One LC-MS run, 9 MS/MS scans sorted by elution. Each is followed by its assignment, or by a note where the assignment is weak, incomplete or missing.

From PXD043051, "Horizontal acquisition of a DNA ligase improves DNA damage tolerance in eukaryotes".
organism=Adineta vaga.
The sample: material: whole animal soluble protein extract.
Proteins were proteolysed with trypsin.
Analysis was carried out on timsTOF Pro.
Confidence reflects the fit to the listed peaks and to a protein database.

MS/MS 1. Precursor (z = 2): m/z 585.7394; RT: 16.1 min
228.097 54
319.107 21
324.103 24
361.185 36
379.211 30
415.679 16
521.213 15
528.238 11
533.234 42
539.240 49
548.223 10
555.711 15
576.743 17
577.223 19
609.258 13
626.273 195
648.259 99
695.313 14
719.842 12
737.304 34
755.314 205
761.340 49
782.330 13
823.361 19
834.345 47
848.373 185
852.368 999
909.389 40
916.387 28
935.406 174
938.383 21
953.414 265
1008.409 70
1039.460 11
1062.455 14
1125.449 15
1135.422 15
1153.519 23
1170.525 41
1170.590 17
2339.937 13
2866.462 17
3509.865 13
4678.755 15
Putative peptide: GC(+57.02)TPESC(+57.02)GFR
Probability: 99%
Precursor mass error: +4.2 ppm | Explained intensity: 66%
Peak identities: 319.107 = b3+, 379.211 = y3+, 539.240 = y4+, 548.223 = y9-H2O++, 577.223 = prec-NH3++, 626.273 = y5+, 737.304 = y6-H2O+, 755.314 = y6+, 852.368 = y7+, 935.406 = y8-H2O+, 953.414 = y8+
Likely also present: YC(+57.02)SIDGDADR (2+), giving 324.103 = b2+, 361.185 = y3+, 533.234 = y5+, 648.259 = y6+, 761.340 = y7+, 848.373 = y8+, 1008.409 = y9+

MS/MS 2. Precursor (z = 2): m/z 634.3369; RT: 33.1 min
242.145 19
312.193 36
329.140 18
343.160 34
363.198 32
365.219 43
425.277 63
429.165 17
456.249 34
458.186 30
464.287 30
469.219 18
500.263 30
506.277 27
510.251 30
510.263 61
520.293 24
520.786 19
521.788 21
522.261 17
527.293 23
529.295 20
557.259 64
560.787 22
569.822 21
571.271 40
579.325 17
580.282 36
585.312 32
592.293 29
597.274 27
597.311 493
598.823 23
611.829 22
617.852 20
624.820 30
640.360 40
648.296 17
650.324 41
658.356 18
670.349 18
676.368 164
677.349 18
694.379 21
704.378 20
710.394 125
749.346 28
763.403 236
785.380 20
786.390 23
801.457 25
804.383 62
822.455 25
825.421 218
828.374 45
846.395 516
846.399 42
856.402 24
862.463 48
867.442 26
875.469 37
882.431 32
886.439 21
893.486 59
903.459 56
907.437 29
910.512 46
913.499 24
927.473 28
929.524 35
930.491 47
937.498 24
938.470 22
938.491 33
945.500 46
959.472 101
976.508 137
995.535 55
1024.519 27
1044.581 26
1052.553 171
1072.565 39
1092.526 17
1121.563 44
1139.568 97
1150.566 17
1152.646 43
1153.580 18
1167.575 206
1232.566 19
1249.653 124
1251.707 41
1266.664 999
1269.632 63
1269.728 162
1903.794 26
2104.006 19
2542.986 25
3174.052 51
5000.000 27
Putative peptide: KYNVSPDVFAK
Probability: 99%
Precursor mass error: -1.3 ppm | Explained intensity: 18%
Peak identities: 365.219 = y3+, 464.287 = y4+, 579.325 = y5+, 658.356 = y6-H2O+, 676.368 = y6+, 763.403 = y7+, 786.390 = b7-H2O+, 804.383 = b7+, 862.463 = y8+, 875.469 = a8+, 886.439 = b8-NH3+, 903.459 = b8+, 959.472 = y9-NH3+, 976.508 = y9+, 1121.563 = b10+, 1139.568 = y10+

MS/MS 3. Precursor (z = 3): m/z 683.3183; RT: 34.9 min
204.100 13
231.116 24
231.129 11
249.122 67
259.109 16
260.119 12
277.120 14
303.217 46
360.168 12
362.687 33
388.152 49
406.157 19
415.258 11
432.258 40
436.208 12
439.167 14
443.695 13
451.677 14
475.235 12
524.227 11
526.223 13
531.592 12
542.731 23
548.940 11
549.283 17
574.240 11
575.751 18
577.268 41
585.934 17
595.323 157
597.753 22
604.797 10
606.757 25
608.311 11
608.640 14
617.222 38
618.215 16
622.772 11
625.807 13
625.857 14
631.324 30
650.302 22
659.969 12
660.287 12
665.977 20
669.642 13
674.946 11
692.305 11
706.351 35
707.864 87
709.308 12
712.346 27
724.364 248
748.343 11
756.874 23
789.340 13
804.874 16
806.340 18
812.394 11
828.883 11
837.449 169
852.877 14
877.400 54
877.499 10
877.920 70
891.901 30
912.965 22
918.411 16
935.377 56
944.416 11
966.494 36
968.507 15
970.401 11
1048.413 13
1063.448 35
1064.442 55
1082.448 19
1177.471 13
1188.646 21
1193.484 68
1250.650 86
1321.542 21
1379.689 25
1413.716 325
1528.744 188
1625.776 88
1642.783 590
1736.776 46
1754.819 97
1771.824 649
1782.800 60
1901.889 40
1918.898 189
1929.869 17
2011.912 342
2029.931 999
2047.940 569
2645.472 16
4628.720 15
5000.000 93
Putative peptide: EFENDYRQEIEYEKR
Probability: 99%
Precursor mass error: +2.3 ppm | Explained intensity: 58%
Peak identities: 249.122 = a2+, 259.109 = b2-H2O+, 277.120 = b2+, 303.217 = y2+, 362.687 = y5++, 388.152 = b3-H2O+, 406.157 = b3+, 432.258 = y3+, 475.235 = y7-NH3++, 595.323 = y4+, 617.222 = b5-H2O+, 618.215 = b5-NH3+, 706.351 = y5-H2O+, 724.364 = y5+, 837.449 = y6+, 966.494 = y7+, 1064.442 = b8-H2O+, 1082.448 = b8+, 1193.484 = b9-H2O+, 1250.650 = y9+, 1413.716 = y10+, 1528.744 = y11+, 1625.776 = y12-NH3+, 1642.783 = y12+, 1754.819 = y13-NH3+, 1771.824 = y13+, 1901.889 = y14-NH3+, 1918.898 = y14+, 2047.940 = prec+

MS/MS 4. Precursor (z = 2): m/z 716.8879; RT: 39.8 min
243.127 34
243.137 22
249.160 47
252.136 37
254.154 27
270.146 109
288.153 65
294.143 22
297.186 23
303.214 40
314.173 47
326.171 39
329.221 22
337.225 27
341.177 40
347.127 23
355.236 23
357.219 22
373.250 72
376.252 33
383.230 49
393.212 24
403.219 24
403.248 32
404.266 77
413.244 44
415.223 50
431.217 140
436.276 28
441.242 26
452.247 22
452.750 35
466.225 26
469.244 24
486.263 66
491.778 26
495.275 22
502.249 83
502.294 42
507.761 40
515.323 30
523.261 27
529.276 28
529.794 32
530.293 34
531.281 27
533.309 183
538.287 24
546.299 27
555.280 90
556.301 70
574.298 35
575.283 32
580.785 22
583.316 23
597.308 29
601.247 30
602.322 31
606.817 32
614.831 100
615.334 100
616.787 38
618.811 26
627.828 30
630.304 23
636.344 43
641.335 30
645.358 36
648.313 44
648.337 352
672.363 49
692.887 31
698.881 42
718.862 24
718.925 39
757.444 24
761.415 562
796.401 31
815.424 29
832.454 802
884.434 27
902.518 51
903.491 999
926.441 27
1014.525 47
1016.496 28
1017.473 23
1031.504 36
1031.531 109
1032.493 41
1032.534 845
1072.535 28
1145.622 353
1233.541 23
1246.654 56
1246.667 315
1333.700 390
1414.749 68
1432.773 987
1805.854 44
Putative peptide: ISSLEAALDETKR
Probability: 99%
Precursor mass error: +3.0 ppm | Explained intensity: 61%
Peak identities: 243.137 = int LE, 270.146 = b3-H2O+, 288.153 = b3+, 303.214 = y2+, 314.173 = int LEA, 383.230 = b4-H2O+, 404.266 = y3+, 452.247 = y8++, 507.761 = y9-H2O++, 533.309 = y4+, 583.316 = b6-H2O+, 648.337 = y5+, 672.363 = b7+, 761.415 = y6+, 815.424 = y7-NH3+, 832.454 = y7+, 903.491 = y8+, 1014.525 = y9-H2O+, 1032.534 = y9+, 1145.622 = y10+, 1432.773 = prec+

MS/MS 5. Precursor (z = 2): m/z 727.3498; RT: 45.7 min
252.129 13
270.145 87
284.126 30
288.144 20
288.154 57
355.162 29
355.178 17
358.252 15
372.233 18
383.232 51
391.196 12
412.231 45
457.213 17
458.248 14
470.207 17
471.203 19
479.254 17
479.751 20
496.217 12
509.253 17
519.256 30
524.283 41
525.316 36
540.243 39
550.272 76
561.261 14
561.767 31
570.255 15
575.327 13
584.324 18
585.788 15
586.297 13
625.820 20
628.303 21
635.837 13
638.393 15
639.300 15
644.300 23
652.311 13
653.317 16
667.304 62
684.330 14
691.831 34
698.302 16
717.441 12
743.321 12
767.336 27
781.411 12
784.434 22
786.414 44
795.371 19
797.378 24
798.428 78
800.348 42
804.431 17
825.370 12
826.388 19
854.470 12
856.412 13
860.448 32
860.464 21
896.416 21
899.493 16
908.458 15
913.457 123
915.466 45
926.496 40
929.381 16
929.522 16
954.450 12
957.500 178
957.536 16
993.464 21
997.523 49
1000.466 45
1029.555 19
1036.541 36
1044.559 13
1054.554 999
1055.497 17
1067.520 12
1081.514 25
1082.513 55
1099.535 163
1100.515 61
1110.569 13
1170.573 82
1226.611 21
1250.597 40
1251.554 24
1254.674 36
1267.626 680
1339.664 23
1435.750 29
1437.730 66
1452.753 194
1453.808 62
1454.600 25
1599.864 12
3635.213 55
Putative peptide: ADPAWDC(+57.02)IIHQK
Probability: 99%
Precursor mass error: +2.1 ppm | Explained intensity: 32%
Peak identities: 284.126 = b3+, 355.162 = b4+, 355.178 = int PAW, 412.231 = y3+, 470.207 = int DPAW, 525.316 = y4+, 550.272 = y8++, 585.788 = y9++, 638.393 = y5+, 691.831 = y11++, 743.321 = int PAWDC(+57.02)I, 781.411 = y6-NH3+, 798.428 = y6+, 913.457 = y7+, 929.381 = b8+, 1082.513 = y8-NH3+, 1099.535 = y8+, 1170.573 = y9+, 1250.597 = y10-NH3+, 1267.626 = y10+

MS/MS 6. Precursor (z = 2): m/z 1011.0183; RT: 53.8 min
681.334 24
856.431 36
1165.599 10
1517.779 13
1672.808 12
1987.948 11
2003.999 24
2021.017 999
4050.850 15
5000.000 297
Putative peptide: FQLDSHKPLAQFMETTK
Probability: 60%
Peak identities: 856.431 = b7+, 1165.599 = y10+, 1517.779 = y13+, 1672.808 = b14+, 2021.017 = prec+

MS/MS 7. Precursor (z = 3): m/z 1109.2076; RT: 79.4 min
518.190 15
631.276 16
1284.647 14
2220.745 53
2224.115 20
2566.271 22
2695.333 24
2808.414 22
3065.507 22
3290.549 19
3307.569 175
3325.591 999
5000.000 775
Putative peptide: EMQEIENNLQEVTFDHLHATAFQGTPLGR
Probability: 60%
Peak identities: 518.190 = b4+, 631.276 = b5+, 2566.271 = y23+, 2695.333 = y24+, 2808.414 = y25+, 3065.507 = y27+, 3325.591 = prec+

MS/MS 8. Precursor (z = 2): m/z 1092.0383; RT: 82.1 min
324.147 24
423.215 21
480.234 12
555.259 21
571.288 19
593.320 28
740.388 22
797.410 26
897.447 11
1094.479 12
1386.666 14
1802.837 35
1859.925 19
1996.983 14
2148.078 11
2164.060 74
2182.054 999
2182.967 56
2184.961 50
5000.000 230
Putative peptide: WHVGIFGPPDTLYEGGYFK
Probability: 90%
Precursor mass error: +4.4 ppm | Explained intensity: 12%
Peak identities: 324.147 = b2+, 423.215 = b3+, 480.234 = b4+, 571.288 = y5+, 593.320 = b5+, 740.388 = b6+, 797.410 = b7+, 1386.666 = y12+, 1859.925 = y17+, 1996.983 = y18+

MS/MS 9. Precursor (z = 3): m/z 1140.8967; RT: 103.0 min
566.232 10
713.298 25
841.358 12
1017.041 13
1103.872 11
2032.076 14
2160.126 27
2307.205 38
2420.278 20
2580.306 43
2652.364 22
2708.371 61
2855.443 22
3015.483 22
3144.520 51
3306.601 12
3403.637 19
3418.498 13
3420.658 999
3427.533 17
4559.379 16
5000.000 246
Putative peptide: LYEC(+57.02)FGAC(+57.02)LFQC(+57.02)YDLLRPDVILELAWR
Probability: 90%
Precursor mass error: +5.2 ppm | Explained intensity: 78%
Peak identities: 566.232 = b4+, 713.298 = b5+, 841.358 = b7+, 2032.076 = y16+, 2160.126 = y17+, 2307.205 = y18+, 2420.278 = y19+, 2580.306 = y20+, 2708.371 = y22+, 2855.443 = y23+, 3015.483 = y24+, 3144.520 = y25+, 3420.658 = prec+